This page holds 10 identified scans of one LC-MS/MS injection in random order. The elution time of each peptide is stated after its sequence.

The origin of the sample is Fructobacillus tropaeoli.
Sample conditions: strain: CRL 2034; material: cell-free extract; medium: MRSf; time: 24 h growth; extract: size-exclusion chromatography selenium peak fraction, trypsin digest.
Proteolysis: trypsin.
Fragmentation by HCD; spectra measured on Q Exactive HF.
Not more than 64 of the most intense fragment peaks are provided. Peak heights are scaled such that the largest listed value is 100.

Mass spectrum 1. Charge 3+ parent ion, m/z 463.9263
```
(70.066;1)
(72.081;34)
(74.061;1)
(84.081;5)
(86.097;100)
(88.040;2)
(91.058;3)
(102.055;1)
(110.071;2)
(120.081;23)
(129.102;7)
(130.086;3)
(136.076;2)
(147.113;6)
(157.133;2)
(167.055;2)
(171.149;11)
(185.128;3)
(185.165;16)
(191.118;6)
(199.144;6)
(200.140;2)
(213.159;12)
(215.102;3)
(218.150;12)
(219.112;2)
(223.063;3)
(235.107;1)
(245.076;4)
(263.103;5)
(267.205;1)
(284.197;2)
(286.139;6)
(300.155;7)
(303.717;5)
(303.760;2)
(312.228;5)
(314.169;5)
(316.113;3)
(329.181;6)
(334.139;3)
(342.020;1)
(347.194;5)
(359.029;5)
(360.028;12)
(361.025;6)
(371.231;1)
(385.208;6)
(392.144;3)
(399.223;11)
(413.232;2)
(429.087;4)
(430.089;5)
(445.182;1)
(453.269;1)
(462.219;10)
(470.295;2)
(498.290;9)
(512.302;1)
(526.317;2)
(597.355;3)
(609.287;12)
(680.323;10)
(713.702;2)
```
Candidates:
#1 LVVVDALAFDEAK: very strong
Fragment matches: 147.113: y1, 74.061: y1^2+, 218.150: y2, 347.194: y3, 462.219: y4, 609.287: y5, 680.323: y6, 213.159: b2, 312.228: b3, 526.317: b5, 597.355: b6, 129.102: y1-18, 130.086: y1-17, 200.140: y2-18, 329.181: y3-18, 185.165: a2, 157.133: int(AL-28), 171.149: int(VV-28), 185.128: int(AL), 191.118: int(AF-28), 199.144: int(VV), 215.102: int(VD), 219.112: int(AF), 235.107: int(FD-28), 245.076: int(DE), 263.103: int(FD), 286.139: int(VDA), 300.155: int(DAL), 314.169: int(VVD), 316.113: int(DEA), 334.139: int(AFD), 385.208: int(VVDA), 392.144: int(FDE), 399.223: int(VDAL), 72.081: imm. V, 84.081: imm. K-17, 86.097: imm. L/I, 88.040: imm. D, 102.055: imm. E, 120.081: imm. F
Eluted at 64.2 min

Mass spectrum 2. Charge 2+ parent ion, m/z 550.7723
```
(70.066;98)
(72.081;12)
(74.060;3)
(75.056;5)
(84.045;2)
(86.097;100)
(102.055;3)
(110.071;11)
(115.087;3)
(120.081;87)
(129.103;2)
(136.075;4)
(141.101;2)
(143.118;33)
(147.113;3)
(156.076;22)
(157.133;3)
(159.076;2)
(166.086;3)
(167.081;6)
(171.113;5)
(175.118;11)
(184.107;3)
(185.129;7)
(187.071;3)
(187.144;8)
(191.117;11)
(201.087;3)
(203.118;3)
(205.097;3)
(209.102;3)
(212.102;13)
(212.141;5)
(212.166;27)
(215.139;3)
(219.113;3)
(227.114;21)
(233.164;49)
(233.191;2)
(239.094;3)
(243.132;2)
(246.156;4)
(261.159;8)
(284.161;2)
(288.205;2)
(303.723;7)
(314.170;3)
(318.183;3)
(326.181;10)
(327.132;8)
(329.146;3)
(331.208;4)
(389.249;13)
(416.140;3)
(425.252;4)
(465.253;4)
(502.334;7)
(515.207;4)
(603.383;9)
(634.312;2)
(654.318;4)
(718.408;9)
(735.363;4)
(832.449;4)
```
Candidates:
#1 AFFTTSDGVR: very strong
Fragment matches: 175.118: y1, 331.208: y3, 634.312: y6, 735.363: y7, 219.113: b2, 191.117: a2, 72.081: imm. V, 74.060: imm. T, 120.081: imm. F
Another precursor seems to contribute: GIPNDTITLR, 2+, precursor 550.31. Ions: 171.113: b2, 389.249: y3, 502.334: y4, 603.383: y5, 718.408: y6, 832.449: y7
Eluted at 49.6 min

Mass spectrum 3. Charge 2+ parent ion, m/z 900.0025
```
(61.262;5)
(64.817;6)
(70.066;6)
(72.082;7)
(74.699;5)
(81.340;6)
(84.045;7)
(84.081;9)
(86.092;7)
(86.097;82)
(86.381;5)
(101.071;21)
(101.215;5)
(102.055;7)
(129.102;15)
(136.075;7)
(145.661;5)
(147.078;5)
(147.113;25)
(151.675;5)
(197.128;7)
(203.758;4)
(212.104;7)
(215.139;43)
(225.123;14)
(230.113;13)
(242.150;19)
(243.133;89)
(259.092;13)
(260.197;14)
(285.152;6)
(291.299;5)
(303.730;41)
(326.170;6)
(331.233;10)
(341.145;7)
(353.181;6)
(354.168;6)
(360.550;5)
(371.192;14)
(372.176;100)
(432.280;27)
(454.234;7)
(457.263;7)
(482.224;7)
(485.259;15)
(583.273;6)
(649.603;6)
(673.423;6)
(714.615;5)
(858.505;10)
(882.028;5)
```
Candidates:
#1 IEELQTQVGQLQTALK: very strong
Fragment matches: 147.113: y1, 260.197: y2, 331.233: y3, 432.280: y4, 673.423: y6, 858.505: y8, 243.133: b2, 372.176: b3, 485.259: b4, 129.102: y1-18, 225.123: b2-18, 354.168: b3-18, 215.139: a2, 457.263: a4, 212.104: int(QT-18), 230.113: int(QT), 242.150: int(LQ), 259.092: int(EE), 353.181: int(ELQ-18), 371.192: int(ELQ), 72.082: imm. V, 84.045: imm. E-18, 84.081: imm. K-17, 86.097: imm. L/I, 101.071: imm. Q, 102.055: imm. E
Eluted at 57.5 min

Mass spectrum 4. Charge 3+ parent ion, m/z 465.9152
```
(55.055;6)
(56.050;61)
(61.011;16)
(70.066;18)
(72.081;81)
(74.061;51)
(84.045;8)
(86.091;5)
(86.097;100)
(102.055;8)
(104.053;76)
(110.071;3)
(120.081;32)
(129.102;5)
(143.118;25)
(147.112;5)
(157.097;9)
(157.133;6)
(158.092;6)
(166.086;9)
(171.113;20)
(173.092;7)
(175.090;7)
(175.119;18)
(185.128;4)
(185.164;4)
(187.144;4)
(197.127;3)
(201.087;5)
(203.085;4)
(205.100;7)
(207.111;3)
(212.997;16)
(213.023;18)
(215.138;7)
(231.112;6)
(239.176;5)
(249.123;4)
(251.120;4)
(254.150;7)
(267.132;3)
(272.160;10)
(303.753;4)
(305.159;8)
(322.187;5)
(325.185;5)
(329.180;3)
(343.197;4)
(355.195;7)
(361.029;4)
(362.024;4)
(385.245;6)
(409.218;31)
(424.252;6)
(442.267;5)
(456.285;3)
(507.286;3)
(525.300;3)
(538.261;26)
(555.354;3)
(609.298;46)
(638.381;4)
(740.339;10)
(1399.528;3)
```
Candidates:
#1 VALTGLTMAESFR: very strong
Fragment matches: 175.119: y1, 322.187: y2, 409.218: y3, 538.261: y4, 609.298: y5, 740.339: y6, 171.113: b2, 385.245: b4, 442.267: b5, 555.354: b6, 158.092: y1-17, 305.159: y2-17, 424.252: b5-18, 638.381: b7-18, 143.118: a2, 157.133: int(AL-28), 173.092: int(AE-28), 175.090: int(MA-28), 185.128: int(AL), 187.144: int(LT-28), 197.127: int(LT-18), 201.087: int(AE), 203.085: int(MA), 215.138: int(LT), 254.150: int(LTG-18), 272.160: int(LTG), 343.197: int(ALTG), 72.081: imm. V, 74.061: imm. T, 84.045: imm. E-18, 86.097: imm. L/I, 102.055: imm. E, 104.053: imm. M, 120.081: imm. F
Eluted at 62.3 min

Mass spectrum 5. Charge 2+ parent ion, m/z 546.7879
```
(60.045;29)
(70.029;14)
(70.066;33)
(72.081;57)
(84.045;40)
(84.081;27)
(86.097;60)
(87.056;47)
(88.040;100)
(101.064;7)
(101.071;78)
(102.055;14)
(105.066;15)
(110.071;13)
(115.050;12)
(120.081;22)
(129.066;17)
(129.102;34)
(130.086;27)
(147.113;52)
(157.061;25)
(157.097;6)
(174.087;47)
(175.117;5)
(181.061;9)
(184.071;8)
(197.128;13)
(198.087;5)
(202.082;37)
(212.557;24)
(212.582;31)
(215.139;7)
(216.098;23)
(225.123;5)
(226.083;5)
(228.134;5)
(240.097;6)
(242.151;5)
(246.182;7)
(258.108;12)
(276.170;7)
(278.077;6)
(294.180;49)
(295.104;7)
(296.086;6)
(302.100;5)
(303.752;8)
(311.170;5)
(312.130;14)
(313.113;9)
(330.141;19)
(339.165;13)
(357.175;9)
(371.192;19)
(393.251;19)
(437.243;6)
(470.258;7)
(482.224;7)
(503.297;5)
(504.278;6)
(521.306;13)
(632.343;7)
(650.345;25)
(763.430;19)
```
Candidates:
#1 NSQLEQVFK: very strong
Fragment matches: 147.113: y1, 294.180: y2, 393.251: y3, 521.306: y4, 650.345: y5, 763.430: y6, 202.082: b2, 330.141: b3, 129.102: y1-18, 130.086: y1-17, 276.170: y2-18, 503.297: y4-18, 504.278: y4-17, 632.343: y5-18, 437.243: y7-18^2+, 184.071: b2-18, 312.130: b3-18, 313.113: b3-17, 87.056: a1, 174.087: a2, 198.087: int(SQ-18), 216.098: int(SQ), 228.134: int(QV), 240.097: int(EQ-18), 242.151: int(QL), 258.108: int(EQ), 339.165: int(EQV-18), 357.175: int(EQV), 371.192: int(QLE), 470.258: int(LEQV), 60.045: imm. S, 72.081: imm. V, 84.045: imm. E-18, 84.081: imm. K-17, 86.097: imm. L/I, 101.071: imm. Q, 102.055: imm. E, 120.081: imm. F
Eluted at 48.5 min

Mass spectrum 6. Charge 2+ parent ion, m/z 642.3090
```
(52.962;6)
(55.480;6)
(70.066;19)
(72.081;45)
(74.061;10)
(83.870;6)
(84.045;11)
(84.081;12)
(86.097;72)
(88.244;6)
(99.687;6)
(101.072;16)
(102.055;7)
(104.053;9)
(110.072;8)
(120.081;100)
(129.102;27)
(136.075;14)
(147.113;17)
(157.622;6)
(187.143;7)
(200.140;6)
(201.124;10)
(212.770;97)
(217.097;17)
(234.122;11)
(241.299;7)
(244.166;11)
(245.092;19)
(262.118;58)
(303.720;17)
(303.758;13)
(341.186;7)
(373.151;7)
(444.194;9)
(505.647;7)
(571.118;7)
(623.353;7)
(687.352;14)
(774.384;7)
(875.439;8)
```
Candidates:
#1 FNFTSPM(ox)QAPK: very strong
Fragment matches: 147.113: y1, 244.166: y2, 687.352: y6, 774.384: y7, 875.439: y8, 262.118: b2, 129.102: y1-18, 623.353: y6-64, 245.092: b2-17, 234.122: a2, 444.194: int(PM(ox)QA), 70.066: imm. P, 74.061: imm. T, 84.045: imm. Q-17, 84.081: imm. K-17, 101.072: imm. Q, 104.053: imm. M, 120.081: imm. F
Eluted at 50.6 min

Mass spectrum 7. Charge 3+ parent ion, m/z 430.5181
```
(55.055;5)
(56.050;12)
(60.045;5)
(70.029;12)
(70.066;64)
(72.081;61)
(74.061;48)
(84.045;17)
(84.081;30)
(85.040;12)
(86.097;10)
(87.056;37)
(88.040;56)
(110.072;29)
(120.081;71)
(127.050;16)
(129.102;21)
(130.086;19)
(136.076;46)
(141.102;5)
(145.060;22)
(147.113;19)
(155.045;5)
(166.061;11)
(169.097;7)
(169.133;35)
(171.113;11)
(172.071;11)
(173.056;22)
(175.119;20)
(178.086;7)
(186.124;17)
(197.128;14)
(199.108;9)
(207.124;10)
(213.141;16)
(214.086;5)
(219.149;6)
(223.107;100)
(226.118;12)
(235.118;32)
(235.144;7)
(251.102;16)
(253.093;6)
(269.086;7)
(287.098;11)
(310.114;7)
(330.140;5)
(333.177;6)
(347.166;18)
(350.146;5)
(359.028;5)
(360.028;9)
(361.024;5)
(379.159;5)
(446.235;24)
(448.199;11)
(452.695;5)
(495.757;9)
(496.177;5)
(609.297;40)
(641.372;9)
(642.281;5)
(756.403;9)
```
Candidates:
#1 DGNVFDGHDADK: very strong
Fragment matches: 147.113: y1, 74.061: y1^2+, 333.177: y3, 448.199: y4, 642.281: y6, 379.159: y7^2+, 452.695: y8^2+, 173.056: b2, 287.098: b3, 129.102: y1-18, 130.086: y1-17, 155.045: b2-18, 269.086: b3-18, 88.040: a1, 145.060: a2, 310.114: int(DGH), 72.081: imm. V, 84.081: imm. K-17, 87.056: imm. N, 110.072: imm. H, 120.081: imm. F
Eluted at 34.2 min

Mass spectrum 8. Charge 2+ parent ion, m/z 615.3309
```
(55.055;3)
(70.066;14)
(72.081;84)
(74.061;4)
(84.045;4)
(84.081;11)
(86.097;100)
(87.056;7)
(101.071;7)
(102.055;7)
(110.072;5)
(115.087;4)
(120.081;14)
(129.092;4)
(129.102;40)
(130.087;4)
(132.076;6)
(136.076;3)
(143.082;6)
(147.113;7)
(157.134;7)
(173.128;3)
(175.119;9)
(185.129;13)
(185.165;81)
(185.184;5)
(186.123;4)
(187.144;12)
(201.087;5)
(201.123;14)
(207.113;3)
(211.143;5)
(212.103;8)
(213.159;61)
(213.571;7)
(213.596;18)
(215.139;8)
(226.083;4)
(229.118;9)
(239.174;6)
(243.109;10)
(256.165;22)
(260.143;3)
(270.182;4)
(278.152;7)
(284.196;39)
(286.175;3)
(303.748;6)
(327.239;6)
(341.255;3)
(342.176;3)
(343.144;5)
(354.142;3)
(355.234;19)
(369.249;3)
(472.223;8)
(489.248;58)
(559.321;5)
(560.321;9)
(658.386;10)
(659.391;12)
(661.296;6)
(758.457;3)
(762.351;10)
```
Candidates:
#1 VLAAITGDPNMK: very strong
Fragment matches: 147.113: y1, 278.152: y2, 489.248: y4, 661.296: y6, 762.351: y7, 213.159: b2, 284.196: b3, 355.234: b4, 129.102: y1-18, 130.087: y1-17, 260.143: y2-18, 472.223: y4-17, 185.165: a2, 327.239: a4, 115.087: int(AA-28), 143.082: int(AA), 157.134: int(LA-28), 185.129: int(LA), 187.144: int(IT-28), 212.103: int(PN), 215.139: int(IT), 256.165: int(LAA), 286.175: int(AIT), 343.144: int(PNM), 369.249: int(LAAI), 70.066: imm. P, 72.081: imm. V, 74.061: imm. T, 84.081: imm. K-17, 86.097: imm. L/I, 87.056: imm. N
Eluted at 48.5 min

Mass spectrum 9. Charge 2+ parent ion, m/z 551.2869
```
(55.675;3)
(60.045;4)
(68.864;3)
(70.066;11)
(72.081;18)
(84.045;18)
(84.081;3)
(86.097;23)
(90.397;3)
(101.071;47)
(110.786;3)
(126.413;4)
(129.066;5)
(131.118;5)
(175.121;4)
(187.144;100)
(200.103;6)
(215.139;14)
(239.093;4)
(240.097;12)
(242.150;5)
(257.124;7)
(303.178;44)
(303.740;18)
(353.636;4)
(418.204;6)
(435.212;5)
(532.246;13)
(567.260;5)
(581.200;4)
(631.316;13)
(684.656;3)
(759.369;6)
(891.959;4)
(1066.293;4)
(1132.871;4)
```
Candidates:
#1 TLQQVNDQR: very strong
Fragment matches: 175.121: y1, 303.178: y2, 418.204: y3, 532.246: y4, 631.316: y5, 759.369: y6, 215.139: b2, 435.212: y7-18^2+, 187.144: a2, 242.150: int(LQ), 257.124: int(QQ), 72.081: imm. V, 84.045: imm. Q-17, 86.097: imm. L/I, 101.071: imm. Q
Eluted at 28.9 min

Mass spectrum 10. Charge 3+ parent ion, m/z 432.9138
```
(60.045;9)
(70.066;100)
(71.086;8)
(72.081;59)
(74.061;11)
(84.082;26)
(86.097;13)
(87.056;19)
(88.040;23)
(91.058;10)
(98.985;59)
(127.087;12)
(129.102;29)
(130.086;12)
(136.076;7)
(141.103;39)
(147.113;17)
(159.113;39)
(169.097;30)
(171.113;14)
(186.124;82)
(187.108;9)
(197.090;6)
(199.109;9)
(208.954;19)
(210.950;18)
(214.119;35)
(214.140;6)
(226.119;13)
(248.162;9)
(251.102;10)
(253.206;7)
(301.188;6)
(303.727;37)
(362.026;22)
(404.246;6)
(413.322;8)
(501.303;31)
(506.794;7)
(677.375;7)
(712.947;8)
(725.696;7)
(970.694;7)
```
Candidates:
#1 NVAPTANKPGVTK: very strong
Fragment matches: 147.113: y1, 74.061: y1^2+, 248.162: y2, 404.246: y4, 501.303: y5, 506.794: y10^2+, 214.119: b2, 129.102: y1-18, 130.086: y1-17, 197.090: b2-17, 87.056: a1, 186.124: a2, 141.103: int(AP-28), 169.097: int(AP), 171.113: int(VA), 199.109: int(PT), 70.066: imm. P, 72.081: imm. V, 84.082: imm. K-17
Eluted at 29.9 min